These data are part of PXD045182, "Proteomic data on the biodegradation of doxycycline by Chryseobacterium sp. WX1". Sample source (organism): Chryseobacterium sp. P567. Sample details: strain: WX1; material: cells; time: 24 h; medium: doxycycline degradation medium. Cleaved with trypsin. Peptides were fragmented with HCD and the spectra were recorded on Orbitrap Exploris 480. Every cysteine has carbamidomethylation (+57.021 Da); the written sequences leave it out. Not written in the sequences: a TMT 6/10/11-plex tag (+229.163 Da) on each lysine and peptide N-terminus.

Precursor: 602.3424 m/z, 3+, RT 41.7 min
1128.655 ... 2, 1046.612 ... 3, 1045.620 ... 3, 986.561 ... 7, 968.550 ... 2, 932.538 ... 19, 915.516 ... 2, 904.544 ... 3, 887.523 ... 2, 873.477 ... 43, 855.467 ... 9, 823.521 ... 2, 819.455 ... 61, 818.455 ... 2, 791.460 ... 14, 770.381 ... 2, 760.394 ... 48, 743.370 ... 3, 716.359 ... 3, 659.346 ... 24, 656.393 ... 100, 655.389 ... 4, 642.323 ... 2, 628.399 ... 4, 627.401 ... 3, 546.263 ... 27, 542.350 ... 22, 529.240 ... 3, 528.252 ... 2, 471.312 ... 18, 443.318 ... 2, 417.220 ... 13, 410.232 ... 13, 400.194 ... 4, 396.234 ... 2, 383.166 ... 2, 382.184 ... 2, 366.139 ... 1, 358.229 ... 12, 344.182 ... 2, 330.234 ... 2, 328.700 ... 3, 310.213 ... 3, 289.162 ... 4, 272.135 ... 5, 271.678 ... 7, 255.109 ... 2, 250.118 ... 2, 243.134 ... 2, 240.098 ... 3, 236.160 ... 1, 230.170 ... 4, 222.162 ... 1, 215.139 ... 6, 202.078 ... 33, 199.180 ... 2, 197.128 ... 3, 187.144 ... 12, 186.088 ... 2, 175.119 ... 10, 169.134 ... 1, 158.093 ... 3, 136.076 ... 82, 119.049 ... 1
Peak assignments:
* 136.076 = imm(Y)
* 158.093 = y(1)-NH3
* 175.119 = y(1)
* 186.088 = AN internal
* 187.144 = LT-CO internal
* 197.128 = LT-H2O internal
* 215.139 = LT internal
* 230.170 = whole tag
* 243.134 = LE internal
* 272.135 = y(2)-NH3
* 289.162 = y(2)
* 330.234 = a(1)
* 344.182 = TLE internal
* 358.229 = b(1)
* 400.194 = y(3)-NH3
* 417.220 = y(3)
* 443.318 = a(2)
* 471.312 = b(2)
* 528.252 = y(4)-H2O
* 529.240 = y(4)-NH3
* 542.350 = b(3)
* 546.263 = y(4)
* 628.399 = a(4)
* 642.323 = y(5)-NH3
* 656.393 = b(4)
* 659.346 = y(5)
* 743.370 = y(6)-NH3
* 760.394 = y(6)
* 791.460 = a(5)
* 819.455 = b(5)
* 855.467 = y(7)-H2O
* 873.477 = y(7)
* 904.544 = a(6)
* 915.516 = b(6)-NH3
* 932.538 = b(6)
* 968.550 = y(8)-H2O
* 986.561 = y(8)
* 1045.620 = b(7)
* 1128.655 = b(8)-H2O
Match: QLANYLLTLEQNR 99%
Modified residues: only the fixed ones
Mass error: +0.4 ppm
Explained intensity: 85%
Bonds covered: 12 of 12
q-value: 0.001
Neutral mass: 1804.005 Da
Order not fixed by the main ion series: none